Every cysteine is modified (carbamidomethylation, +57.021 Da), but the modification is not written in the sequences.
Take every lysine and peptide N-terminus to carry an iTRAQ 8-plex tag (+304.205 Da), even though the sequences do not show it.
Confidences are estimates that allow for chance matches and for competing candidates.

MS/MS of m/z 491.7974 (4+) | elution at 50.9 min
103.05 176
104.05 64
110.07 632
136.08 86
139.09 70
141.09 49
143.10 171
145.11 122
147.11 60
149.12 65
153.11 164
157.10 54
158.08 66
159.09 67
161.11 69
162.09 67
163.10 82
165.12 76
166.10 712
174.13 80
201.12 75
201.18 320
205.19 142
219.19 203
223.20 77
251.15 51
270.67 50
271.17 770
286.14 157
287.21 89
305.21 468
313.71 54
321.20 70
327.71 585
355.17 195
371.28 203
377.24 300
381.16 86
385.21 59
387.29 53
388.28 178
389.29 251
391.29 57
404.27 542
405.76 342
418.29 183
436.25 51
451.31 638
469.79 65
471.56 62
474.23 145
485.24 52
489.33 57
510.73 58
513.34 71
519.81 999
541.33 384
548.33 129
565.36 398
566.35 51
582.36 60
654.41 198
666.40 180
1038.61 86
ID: VHLVGIDIFTNK [99%]
Mods: only the fixed ones
Chemical formula: C77[13C]14H150N22[15N]2O23
Calculated monoisotopic mass: 1963.1716 Da
Precursor mass error: -5.6 ppm
Share of listed intensity explained: 57%
Cleavages seen: 9 of 11
Protein match: Eukaryotic translation initiation factor 5A (B5LX05)
Residues: 57-68
Neutral mass: 1963.160 Da
Order not fixed by the main ion series: I6-D7, I8-F9
Annotated peaks: b7^2 (519.81), b2^2 (271.17), y1 (451.31), H immonium (110.07), b3^2 (327.71), b1 (404.27), tag ion (305.21), y2 (565.36), b2 (541.33), b5^2 (405.76), b4^2 (377.24), b3 (654.41), y3 (666.40), int. GID (286.14), y2-NH3 (548.33), b7 (1038.61), a2 (513.34), int. VG (157.10), int. HL (251.15)

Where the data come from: Enzyme used for proteolysis: trypsin. MS/MS acquired on Q Exactive.